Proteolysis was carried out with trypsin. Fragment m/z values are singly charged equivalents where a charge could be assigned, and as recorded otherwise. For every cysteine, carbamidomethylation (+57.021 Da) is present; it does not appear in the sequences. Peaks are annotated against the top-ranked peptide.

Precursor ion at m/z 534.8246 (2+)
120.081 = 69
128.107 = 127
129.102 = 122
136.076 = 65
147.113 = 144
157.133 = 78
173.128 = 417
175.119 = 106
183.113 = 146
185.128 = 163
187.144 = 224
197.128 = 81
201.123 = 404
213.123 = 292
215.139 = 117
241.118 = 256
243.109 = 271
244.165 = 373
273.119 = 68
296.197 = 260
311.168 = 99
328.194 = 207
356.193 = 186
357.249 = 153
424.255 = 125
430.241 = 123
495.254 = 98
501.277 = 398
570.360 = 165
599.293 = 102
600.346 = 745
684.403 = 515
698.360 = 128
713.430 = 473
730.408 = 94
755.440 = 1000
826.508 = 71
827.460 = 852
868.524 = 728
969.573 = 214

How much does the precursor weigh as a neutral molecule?
Using (m/z − 1.00728) × 2, the mass is 1067.635 Da.

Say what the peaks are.
y8 at 755.440 | y9 at 868.524 | y7 at 684.403 | a2 at 173.128 | b2 at 201.123 | y2 at 244.165 | internal ANG at 243.109 | b3-H2O at 296.197 | internal TI-CO at 187.144 | y10 at 969.573 | internal IANG at 356.193 | y6 at 570.360 | internal IA at 185.128 | y3 at 357.249 | b2-H2O at 183.113 | y1 at 147.113 | y1-H2O at 129.102 | internal TI at 215.139 | internal TI-H2O at 197.128 | internal IA-CO at 157.133

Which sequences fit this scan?
VTIANGGVLPK
Estimated confidence: near certain, 99%
Alternatives: n/a

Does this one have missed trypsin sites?
It has none.

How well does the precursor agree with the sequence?
Using the theoretical m/z of 534.8242, one obtains an error of +0.7 ppm.

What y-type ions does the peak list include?
y1, y2, y3, y6, y7, y8, y9 and y10.